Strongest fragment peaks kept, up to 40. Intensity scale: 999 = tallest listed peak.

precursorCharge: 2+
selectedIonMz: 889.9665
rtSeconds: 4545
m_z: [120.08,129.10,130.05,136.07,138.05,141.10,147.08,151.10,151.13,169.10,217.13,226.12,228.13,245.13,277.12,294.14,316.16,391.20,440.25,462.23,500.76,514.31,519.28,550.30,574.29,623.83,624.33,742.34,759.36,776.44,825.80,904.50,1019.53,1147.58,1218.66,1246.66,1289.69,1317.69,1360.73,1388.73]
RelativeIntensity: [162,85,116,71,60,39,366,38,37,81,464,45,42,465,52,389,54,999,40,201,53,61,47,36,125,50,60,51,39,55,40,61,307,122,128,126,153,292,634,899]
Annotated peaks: {"imm F": 120.08, "y1-NH3": 130.05, "imm Y": 136.07, "int AP-CO": 141.10, "y1": 147.08, "int AP": 169.10, "a2": 217.13, "int VQ": 228.13, "b2": 245.13, "y2-NH3": 277.12, "y2": 294.14, "int APF": 316.16, "y3": 391.20, "y4": 462.23, "b4": 514.31, "b9++": 574.29, "b10++": 623.83, "b10++ M+1": 624.33, "b6": 776.44, "b7": 904.50, "b8": 1019.53, "b9": 1147.58, "a10": 1218.66, "b10": 1246.66, "a11": 1289.69, "b11": 1317.69, "a12": 1360.73, "b12": 1388.73}
Rank 1: FPLRYVQDQVAAPFQ - 99%
Molecular formula: C84H123N21O22
Monoisotopic mass: 1777.9152 Da
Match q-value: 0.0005
Source protein: Latent-transforming growth factor beta-binding protein 1 (LTBP1, Q14766)
Protein positions: 330-344
Protein's organism: Homo sapiens

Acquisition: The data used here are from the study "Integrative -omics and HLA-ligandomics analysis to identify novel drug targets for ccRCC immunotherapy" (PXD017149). Source species: Homo sapiens. HLA class I (W6/32) and class II (Tü39, L243) peptide complexes immunoaffinity purified from tissue; peptides analysed by reversed-phase nanoLC-MS/MS on LTQ Orbitrap, five technical replicates per sample; Proteome Discoverer search, unspecific cleavage, 5% FDR. Recorded for this sample: material: tumor tissue; clinical group: clear cell renal cell carcinoma; extract: HLA class II peptides (Tü39 and L243 immunoprecipitation). The peptides were not produced by a protease digestion step. Spectra were recorded on LTQ Orbitrap using HCD fragmentation.